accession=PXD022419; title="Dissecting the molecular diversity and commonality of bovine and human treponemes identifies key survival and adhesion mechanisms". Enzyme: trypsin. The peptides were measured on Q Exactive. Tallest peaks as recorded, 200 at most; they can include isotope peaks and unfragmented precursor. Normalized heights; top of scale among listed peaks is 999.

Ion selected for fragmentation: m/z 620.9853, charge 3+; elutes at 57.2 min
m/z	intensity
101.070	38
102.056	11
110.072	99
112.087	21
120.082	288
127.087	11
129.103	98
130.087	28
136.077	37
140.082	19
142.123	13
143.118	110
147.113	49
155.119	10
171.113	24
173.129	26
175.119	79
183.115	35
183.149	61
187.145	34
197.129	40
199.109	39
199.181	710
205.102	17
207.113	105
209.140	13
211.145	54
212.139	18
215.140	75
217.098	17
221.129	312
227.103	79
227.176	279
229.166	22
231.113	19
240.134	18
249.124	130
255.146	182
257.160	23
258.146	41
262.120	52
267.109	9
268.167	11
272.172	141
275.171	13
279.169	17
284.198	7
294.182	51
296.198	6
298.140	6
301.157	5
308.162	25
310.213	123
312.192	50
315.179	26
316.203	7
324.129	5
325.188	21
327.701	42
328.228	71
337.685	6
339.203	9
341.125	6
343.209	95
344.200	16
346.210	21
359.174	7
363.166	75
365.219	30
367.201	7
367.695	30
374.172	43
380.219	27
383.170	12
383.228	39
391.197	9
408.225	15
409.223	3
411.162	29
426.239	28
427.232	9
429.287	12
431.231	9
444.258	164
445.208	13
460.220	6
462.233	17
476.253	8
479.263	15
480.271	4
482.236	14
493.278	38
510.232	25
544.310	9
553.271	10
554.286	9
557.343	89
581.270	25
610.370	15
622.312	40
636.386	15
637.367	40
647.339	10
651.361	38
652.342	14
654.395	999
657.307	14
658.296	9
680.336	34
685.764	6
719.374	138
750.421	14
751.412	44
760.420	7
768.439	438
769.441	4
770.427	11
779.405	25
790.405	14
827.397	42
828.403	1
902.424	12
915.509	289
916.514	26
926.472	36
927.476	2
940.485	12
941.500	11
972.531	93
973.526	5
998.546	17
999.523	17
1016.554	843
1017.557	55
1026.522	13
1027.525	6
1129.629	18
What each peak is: 147.113 is y1 +K, 275.171 is y2 +Q, 346.210 is y3 +A, 493.278 is y4 +F, 719.374 is y6 +PE, 790.405 is y7 +A, 171.113 is b2 +GL, 258.146 is b3 +S, 581.270 is b6 +GEH, 680.336 is b7 +V, 940.485 is b9 +FL, 129.103 is y1-H2O, 130.087 is y1-NH3, 257.160 is y2-H2O, 476.253 is y4-NH3, 240.134 is b3-H2O, 143.118 is a2, 553.271 is a6, 652.342 is a7, 101.070 is Imm-Q, 102.056 is Imm-E, 110.072 is Imm-H, 120.082 is Imm-F
Peptide call: GLSGEHVFLMAPEFAQK
Estimated probability: 90%
Calculated monoisotopic mass: 1859.9240 Da
Share of listed intensity explained: 14%
Bond coverage: 11 of 16
Source protein: Flagellar motor switch protein FliN (fliN, A0A0B7H0B5)
Measured neutral mass: 1859.934 Da
Likely interfering peptide: LITFNPLTAPR [z=2] - 175.119 is y1, 227.176 is b2, 272.172 is y2, 343.209 is y3, 444.258 is y4, 557.343 is y5, 654.395 is y6, 768.439 is y7, 915.509 is y8, 1016.554 is y9